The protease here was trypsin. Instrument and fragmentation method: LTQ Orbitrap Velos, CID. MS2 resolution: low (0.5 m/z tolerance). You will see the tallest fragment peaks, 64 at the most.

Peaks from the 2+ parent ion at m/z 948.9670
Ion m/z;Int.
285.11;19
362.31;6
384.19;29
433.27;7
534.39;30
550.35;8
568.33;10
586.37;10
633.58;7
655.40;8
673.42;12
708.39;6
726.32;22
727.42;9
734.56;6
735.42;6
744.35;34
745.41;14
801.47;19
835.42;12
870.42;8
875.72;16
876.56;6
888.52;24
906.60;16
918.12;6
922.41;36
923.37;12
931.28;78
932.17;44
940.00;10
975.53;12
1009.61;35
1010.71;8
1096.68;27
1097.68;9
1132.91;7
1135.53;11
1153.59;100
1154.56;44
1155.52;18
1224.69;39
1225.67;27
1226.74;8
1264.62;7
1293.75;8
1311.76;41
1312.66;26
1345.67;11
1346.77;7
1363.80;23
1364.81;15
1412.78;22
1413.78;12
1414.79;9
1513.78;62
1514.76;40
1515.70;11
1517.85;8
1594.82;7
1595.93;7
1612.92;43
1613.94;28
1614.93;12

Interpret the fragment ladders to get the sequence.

Neutral mass 1895.919 Da (precursor m/z 948.9670, 2+).

Series: y; read from: C-terminus; start: water plus a proton (19.018):
y(n) 362.31: +343.29 = a stretch of undetermined residues
y(n) 433.27: +70.96 = A
y(n) 534.39: +101.12 = T
y(n) 633.58: +99.19 = V
y(n) 734.56: +100.98 = T
y(n) 835.42: +100.86 = T
y(n) 922.41: +86.99 = S
y(n) 1009.61: +87.20 = S
y(n) 1096.68: +87.07 = S
y(n) 1153.59: +56.91 = G
y(n) 1224.69: +71.10 = A
y(n) 1311.76: +87.07 = S
y(n) 1412.78: +101.02 = T
y(n) 1513.78: +101.00 = T
y(n) 1612.92: +99.14 = V
Mass difference, last y ion to MH+: 284.01 = a gap consistent with F + H, or H + M(+15.99), or K/Q + R

Here is the b series, read from the N-terminus and starting from a proton (1.007):
b2 285.11: +284.10 = a gap consistent with F + H, or H + M(+15.99), or K/Q + R
b3 384.19: +99.08 = V
b5 586.37: +202.18 = a gap consistent with A + M, or C + V, or D + S, or T + T
b6 673.42: +87.05 = S
b7 744.35: +70.93 = A
b8 801.47: +57.12 = G
b9 888.52: +87.05 = S
b10 975.53: +87.01 = S
b(n) 1264.62: +289.09 = a gap consistent with C + W
b(n) 1363.80: +99.18 = V

From these steps alone: [284.10]VTTSAGSSSTTVTA[343.29].

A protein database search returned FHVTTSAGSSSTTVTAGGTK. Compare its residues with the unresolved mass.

284.10 Da is FH, whose residues add up to 284.127.
343.29 Da is GGTK, whose residues add up to 343.186.
Calculated mass 1895.922 Da; observed 1895.919 Da.

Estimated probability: 99%
Annotation: 362.31 y4; 433.27 y5; 534.39 y6; 633.58 y7; 734.56 y8; 835.42 y9; 922.41 y10; 1009.61 y11; 1096.68 y12; 1153.59 y13; 1224.69 y14; 1311.76 y15; 1412.78 y16; 1513.78 y17; 1612.92 y18; 875.72 y19^2; 285.11 b2; 384.19 b3; 586.37 b5; 673.42 b6; 744.35 b7; 801.47 b8; 888.52 b9; 975.53 b10; 1264.62 b13; 1363.80 b14; 1293.75 y15-H2O; 1594.82 y18-H2O; 568.33 b5-H2O; 655.40 b6-H2O; 726.32 b7-H2O; 870.42 b9-H2O; 1345.67 b14-H2O; 1517.85 b16-H2O; 940.00 precursor-H2O^2; 727.42 b7-H2O 13C; 745.41 b7 13C; 923.37 y10 13C; 1010.71 y11 13C; 1097.68 y12 13C; 1154.56 y13 13C; 1225.67 y14 13C; 1312.66 y15 13C; 1346.77 b14-H2O 13C; 1364.81 b14 13C; 1413.78 y16 13C; 1514.76 y17 13C; 1613.94 y18 13C